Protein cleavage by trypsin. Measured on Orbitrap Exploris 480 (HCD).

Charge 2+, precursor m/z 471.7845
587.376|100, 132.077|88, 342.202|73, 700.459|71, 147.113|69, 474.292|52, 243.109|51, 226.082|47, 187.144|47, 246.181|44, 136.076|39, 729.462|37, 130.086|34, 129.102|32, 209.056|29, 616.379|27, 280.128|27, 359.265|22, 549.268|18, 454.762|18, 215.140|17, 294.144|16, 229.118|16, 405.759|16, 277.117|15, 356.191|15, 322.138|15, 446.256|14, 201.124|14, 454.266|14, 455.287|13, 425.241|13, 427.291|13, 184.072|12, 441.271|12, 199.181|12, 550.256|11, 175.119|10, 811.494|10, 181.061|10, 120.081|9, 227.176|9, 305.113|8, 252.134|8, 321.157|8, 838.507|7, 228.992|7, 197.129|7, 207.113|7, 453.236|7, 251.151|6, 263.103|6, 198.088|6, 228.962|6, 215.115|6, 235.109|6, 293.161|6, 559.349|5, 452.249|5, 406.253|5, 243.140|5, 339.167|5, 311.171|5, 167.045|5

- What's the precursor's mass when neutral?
  The calculation (m/z − 1.00728) × 2 returns 941.554 Da.

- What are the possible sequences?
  {"NQLLDIVK": "confident"}

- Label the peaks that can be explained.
  587.376 y5; 342.202 int(LLD); 700.459 y6; 147.113 y1; 474.292 y4; 243.109 b2; 226.082 b2-NH3; 246.181 y2; 130.086 y1-NH3; 129.102 y1-H2O; 359.265 y3; 229.118 int(LD); 405.759 y7-H2O++; 356.191 b3; 201.124 int(LD-CO); 455.287 int(LLDI); 441.271 int(LDIV); 199.181 int(LL-CO); 811.494 y7-NH3; 227.176 int(LL); 215.115 a2; 452.249 b4-NH3; 406.253 y7-NH3++; 339.167 b3-NH3

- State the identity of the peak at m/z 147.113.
  m/z 147.113, ion y1, the last residue (K), charge 1+.

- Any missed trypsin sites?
  Zero.

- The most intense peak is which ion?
  The m/z 587.376 peak is y5, meaning the last 5 residues (LDIVK), charge 1+.